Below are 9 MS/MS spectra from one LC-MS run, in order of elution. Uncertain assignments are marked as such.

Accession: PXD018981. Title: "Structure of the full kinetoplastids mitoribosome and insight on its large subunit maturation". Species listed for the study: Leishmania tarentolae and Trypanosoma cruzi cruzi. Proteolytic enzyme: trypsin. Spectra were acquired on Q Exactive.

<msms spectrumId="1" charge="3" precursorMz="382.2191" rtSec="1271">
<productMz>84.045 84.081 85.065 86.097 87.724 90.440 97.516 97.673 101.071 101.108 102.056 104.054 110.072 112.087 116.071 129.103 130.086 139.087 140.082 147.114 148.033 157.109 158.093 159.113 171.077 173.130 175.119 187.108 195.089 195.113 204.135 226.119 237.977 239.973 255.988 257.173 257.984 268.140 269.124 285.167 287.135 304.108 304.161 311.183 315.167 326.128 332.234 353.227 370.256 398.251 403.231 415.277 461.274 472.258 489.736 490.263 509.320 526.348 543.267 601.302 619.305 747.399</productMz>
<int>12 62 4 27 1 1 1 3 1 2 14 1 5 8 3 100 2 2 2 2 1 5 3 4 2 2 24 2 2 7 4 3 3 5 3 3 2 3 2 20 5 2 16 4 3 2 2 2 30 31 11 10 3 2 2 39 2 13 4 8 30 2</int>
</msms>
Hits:
1) RQLKESVER (secure, 99%)
PTMs: none
Mass error: -0.5 ppm
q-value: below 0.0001
Source protein: Uncharacterized protein (LtaPh_3633600, A0A640L0U1)
Residues: 150-158
Peaks accounted for: 84.081 -> imm. K-NH3, 490.263 -> y4, 398.251 -> b3, 619.305 -> y5, 370.256 -> a3, 86.097 -> imm. L/I, 175.119 -> y1, 285.167 -> b2, 304.161 -> y2, 102.056 -> imm. E, 526.348 -> b4, 84.045 -> imm. E-H2O, 403.231 -> y3, 112.087 -> imm. R-NH3, 287.135 -> y2-NH3, 157.109 -> y1-H2O, 159.113 -> internal SV-CO, 257.173 -> a2, 158.093 -> y1-NH3, 268.140 -> b2-NH3, 187.108 -> internal SV, 509.320 -> b4-NH3, 101.108 -> imm. K, 747.399 -> y6, 101.071 -> imm. Q

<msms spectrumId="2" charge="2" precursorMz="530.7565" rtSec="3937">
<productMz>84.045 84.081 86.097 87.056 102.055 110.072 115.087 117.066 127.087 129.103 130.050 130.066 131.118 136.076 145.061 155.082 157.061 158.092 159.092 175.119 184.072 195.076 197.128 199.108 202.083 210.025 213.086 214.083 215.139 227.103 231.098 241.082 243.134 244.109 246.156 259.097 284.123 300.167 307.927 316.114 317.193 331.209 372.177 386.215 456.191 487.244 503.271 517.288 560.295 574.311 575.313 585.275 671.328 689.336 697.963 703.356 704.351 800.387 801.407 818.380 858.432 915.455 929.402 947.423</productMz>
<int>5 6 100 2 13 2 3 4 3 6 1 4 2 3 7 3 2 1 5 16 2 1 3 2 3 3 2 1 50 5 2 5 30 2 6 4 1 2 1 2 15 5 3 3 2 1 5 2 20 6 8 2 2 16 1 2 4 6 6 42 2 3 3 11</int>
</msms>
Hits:
1) LEEEGWAAR (secure, 99%)
PTMs: none
Mass error: -0.1 ppm
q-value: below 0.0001
Source protein: Uncharacterized protein (LtaPh_2822600, A0A640KM97)
Residues: 244-252
Peaks accounted for: 86.097 -> imm. L/I, 215.139 -> a2, 818.380 -> y7, 243.134 -> b2, 560.295 -> y5, 689.336 -> y6, 175.119 -> y1, 317.193 -> y3, 102.055 -> imm. E, 947.423 -> y8, 246.156 -> y2, 503.271 -> y4, 84.045 -> imm. E-H2O, 159.092 -> imm. W, 372.177 -> b3, 244.109 -> internal GW, 300.167 -> y3-NH3, 316.114 -> internal EEG, 671.328 -> y6-H2O, 158.092 -> y1-NH3

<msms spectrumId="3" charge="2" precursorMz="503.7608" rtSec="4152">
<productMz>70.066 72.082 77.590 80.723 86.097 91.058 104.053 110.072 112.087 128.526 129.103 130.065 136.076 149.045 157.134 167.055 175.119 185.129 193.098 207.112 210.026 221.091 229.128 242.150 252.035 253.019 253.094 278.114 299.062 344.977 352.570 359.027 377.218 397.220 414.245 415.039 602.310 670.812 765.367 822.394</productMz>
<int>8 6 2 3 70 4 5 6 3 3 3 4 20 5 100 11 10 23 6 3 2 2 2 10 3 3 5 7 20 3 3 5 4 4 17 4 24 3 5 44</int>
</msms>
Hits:
1) AIGYGMPAAR (secure, 99%)
PTMs: none
Mass error: +0.5 ppm
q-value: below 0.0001
Source protein: 2-oxoisovalerate dehydrogenase subunit alpha (LtaPh_2116300, A0A640KG17)
Residues: 324-333
Peaks accounted for: 157.134 -> a2, 86.097 -> imm. L/I, 822.394 -> y8, 602.310 -> y6, 185.129 -> b2, 136.076 -> imm. Y, 414.245 -> y4, 242.150 -> b3, 175.119 -> y1, 70.066 -> imm. P, 278.114 -> internal GYG, 193.098 -> internal GY-CO, 765.367 -> y7, 104.053 -> imm. M, 397.220 -> y4-NH3, 112.087 -> imm. R-NH3, 221.091 -> internal GY, 229.128 -> y2-NH3

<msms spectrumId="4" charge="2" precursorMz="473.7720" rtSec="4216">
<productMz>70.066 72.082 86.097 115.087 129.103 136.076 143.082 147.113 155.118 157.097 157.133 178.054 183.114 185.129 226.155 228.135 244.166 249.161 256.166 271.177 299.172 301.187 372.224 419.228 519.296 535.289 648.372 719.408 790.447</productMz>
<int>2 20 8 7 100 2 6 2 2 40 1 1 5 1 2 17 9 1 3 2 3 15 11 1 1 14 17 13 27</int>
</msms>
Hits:
1) GVAALYAGPK (secure, 99%)
PTMs: none
Mass error: +1.1 ppm
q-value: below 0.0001
Source protein: Small ribosomal subunit protein mS29 (LtaPh_1200400, A0A640KGW8)
Residues: 11-20
Peaks accounted for: 129.103 -> a2, 157.097 -> b2, 790.447 -> y8, 72.082 -> imm. V, 648.372 -> y6, 228.135 -> b3, 301.187 -> y3, 535.289 -> y5, 719.408 -> y7, 372.224 -> y4, 244.166 -> y2, 86.097 -> imm. L/I, 115.087 -> internal AA-CO, 143.082 -> internal AA, 256.166 -> internal AAL, 299.172 -> b4, 136.076 -> imm. Y, 226.155 -> y2-H2O, 70.066 -> imm. P, 271.177 -> a4, 147.113 -> y1, 157.133 -> internal AL-CO, 185.129 -> internal AL, 419.228 -> internal AALY

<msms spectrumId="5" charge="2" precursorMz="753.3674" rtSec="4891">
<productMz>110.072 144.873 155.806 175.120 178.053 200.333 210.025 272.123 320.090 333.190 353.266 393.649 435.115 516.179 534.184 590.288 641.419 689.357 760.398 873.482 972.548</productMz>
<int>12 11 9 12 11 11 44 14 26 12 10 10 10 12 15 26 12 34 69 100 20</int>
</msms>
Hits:
1) VDGM(ox)DVLAVQEGTR (secure, 99%)
PTMs: oxidation on M4
Mass error: +0.7 ppm
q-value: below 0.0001
Peaks accounted for: 873.482 -> y8, 760.398 -> y7, 689.357 -> y6, 590.288 -> y5, 320.090 -> internal DGM(ox), 972.548 -> y9, 534.184 -> b5, 272.123 -> b3, 516.179 -> b5-H2O, 333.190 -> y3, 175.120 -> y1, 435.115 -> internal DGM(ox)D

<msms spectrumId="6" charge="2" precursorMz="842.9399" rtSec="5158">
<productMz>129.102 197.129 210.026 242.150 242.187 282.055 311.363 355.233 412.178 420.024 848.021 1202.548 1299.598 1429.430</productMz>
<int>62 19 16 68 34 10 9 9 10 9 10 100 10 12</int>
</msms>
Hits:
1) AAVLKPHFNSVWC(cam)R (uncertain, 60%)
2) another sequence or form (uncertain, 40%)
Peaks accounted for: 1202.548 -> y9, 242.150 -> b3, 242.187 -> internal LK, 355.233 -> b4

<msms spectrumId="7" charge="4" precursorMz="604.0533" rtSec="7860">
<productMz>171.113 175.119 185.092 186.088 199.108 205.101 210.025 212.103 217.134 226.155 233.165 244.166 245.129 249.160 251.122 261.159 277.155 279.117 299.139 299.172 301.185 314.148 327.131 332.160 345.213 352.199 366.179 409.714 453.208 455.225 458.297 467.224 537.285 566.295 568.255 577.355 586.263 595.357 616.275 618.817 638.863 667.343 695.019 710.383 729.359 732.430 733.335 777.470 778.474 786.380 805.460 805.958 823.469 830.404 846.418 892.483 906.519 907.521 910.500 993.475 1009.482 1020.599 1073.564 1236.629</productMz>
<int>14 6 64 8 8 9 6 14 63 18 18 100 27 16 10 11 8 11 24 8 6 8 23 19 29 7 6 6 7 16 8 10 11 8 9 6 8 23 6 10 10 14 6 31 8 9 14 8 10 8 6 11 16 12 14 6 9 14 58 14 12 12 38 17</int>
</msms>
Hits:
1) SPFPNDKMFLYYSIDHITPK (secure, 99%)
PTMs: none
Mass error: +0.7 ppm
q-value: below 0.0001
Source protein: Uncharacterized protein (LtaPh_0301400, A0A640KCN9)
Residues: 212-231
Peaks accounted for: 244.166 -> y2, 185.092 -> b2, 217.134 -> internal PF-CO, 910.500 -> y8, 1073.564 -> y9, 710.383 -> y6, 345.213 -> y3, 245.129 -> internal PF, 299.139 -> internal YY-CO, 327.131 -> internal YY, 595.357 -> y5, 332.160 -> b3, 233.165 -> internal FL-CO, 226.155 -> y2-H2O, 1236.629 -> y10, 249.160 -> internal LY-CO, 455.225 -> internal PNDK, 823.469 -> y7, 733.335 -> internal PNDKMF, 212.103 -> internal PN, 171.113 -> internal TP-CO, 537.285 -> y9++, 279.117 -> internal MF, 261.159 -> internal FL, 251.122 -> internal MF-CO, 467.224 -> internal DHIT, 618.817 -> y10++, 586.263 -> internal PNDKM, 199.108 -> internal TP, 277.155 -> internal LY, 458.297 -> y4, 314.148 -> b3-H2O, 786.380 -> b7, 352.199 -> internal HIT, 453.208 -> internal SIDH, 805.460 -> y7-H2O, 892.483 -> y8-H2O, 366.179 -> internal IDH

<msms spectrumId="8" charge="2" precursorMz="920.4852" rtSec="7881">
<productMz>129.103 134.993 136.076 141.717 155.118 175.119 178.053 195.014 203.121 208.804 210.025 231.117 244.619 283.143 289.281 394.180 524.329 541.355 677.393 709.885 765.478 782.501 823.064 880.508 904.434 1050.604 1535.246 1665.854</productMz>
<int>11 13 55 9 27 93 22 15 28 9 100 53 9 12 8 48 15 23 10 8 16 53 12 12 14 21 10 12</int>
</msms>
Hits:
1) VMYFTMGIDQLPLRR (probable, 90%)
PTMs: none
Mass error: +1.3 ppm
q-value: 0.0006
Source protein: Uncharacterized protein (LtaPh_2211700, A0A640KGL0)
Residues: 43-57
Peaks accounted for: 175.119 -> y1, 136.076 -> imm. Y, 782.501 -> y6, 231.117 -> b2, 394.180 -> b3, 203.121 -> a2, 541.355 -> y4, 1050.604 -> y9-NH3, 765.478 -> y6-NH3, 524.329 -> y4-NH3, 880.508 -> y7-NH3, 1665.854 -> b14

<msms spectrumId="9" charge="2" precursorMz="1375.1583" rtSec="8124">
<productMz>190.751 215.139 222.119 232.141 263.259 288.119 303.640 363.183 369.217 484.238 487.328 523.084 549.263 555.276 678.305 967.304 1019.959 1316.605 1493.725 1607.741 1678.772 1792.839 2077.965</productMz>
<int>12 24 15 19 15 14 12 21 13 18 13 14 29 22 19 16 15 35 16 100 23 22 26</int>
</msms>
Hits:
1) TITADAVGLDNAPGHYTNFLEWMGR (probable, 90%)
PTMs: none
Mass error: +2.0 ppm
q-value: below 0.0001
Source protein: Ribosomal protein S9 (LtaPh_2314400, A0A640KID9)
Residues: 192-216
Peaks accounted for: 1607.741 -> y13, 1316.605 -> y10, 549.263 -> y4, 2077.965 -> y18, 215.139 -> b2, 1678.772 -> y14, 1792.839 -> y15, 555.276 -> b6-H2O, 363.183 -> y3, 232.141 -> y2, 678.305 -> y5, 484.238 -> b5-H2O, 288.119 -> internal TAD, 369.217 -> b4-H2O